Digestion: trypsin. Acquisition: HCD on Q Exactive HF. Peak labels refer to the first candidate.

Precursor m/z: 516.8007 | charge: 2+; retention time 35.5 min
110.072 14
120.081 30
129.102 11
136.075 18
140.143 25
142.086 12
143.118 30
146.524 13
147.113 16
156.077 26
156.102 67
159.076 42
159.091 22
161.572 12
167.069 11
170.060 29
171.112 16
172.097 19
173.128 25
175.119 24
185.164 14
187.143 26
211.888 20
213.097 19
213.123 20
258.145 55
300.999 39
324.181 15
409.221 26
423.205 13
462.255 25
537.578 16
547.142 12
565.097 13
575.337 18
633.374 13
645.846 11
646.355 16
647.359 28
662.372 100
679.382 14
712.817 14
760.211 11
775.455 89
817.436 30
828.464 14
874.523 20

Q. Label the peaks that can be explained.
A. 129.10 (y1-H2O), 147.11 (y1), 159.08 (b2), 258.15 (b3), 462.26 (y3), 575.34 (y4), 662.37 (y5), 775.46 (y6), 874.52 (y7)

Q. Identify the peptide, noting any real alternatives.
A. TGVISLK[Lactyl]DK
Confidence: very likely

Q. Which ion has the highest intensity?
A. m/z 662.372 is identified as y5, representing the last 5 residues (SLKDK), charge 1+.

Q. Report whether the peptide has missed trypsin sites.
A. Zero missed sites.

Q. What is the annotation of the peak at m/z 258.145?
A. The ion observed at m/z 258.145 is b3. It represents the first 3 residues (TGV), charge 1+.

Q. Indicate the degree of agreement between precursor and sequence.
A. Computed m/z 516.8004, giving +0.6 ppm error.